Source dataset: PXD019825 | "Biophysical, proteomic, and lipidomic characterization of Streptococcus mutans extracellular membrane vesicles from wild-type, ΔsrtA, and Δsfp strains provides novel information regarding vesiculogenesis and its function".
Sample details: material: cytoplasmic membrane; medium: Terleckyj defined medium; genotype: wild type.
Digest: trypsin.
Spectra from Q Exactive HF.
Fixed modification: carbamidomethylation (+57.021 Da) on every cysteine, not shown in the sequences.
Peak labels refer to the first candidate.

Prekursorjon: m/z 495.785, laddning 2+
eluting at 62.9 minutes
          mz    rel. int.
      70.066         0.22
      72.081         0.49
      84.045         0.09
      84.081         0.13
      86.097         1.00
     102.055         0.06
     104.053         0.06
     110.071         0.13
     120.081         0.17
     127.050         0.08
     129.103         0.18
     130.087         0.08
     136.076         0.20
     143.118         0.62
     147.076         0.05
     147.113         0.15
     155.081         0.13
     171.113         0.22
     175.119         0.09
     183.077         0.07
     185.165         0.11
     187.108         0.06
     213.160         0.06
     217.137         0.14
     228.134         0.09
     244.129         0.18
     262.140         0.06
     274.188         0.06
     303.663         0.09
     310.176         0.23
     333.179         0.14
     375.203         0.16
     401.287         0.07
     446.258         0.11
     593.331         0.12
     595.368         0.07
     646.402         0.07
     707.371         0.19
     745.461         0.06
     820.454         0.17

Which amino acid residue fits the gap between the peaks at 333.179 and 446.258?
With a residue mass of 113.084, leucine or isoleucine (L/I) matches the gap of 113.079.

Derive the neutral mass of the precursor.
Neutral mass = 2 × (m/z − 1.00728) = 989.555 Da.

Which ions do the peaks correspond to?
immonium V 72.081
immonium K-NH3 84.081
immonium L/I 86.097
immonium F 120.081
y1-H2O+ 129.103
y1-NH3+ 130.087
a2+ 143.118
y1+ 147.113
b2+ 171.113
internal VI-CO 185.165
internal VI 213.160
internal IN 228.134
y2-H2O+ 244.129
y2+ 262.140
y3+ 333.179
internal INF 375.203
y4+ 446.258
y5+ 593.331
y6+ 707.371
y7+ 820.454

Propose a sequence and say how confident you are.
AVINFLADK, firm, 99%

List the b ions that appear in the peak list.
b2.

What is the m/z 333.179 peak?
The ion y3+ gives the peak at m/z 333.179; it corresponds to the last 3 residues (ADK), charge 1+.

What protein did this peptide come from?
4-alpha-glucanotransferase (malQ, A0AAX1K2T7), residues 115 to 123.

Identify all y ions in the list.
y1, y2, y3, y4, y5, y6 and y7.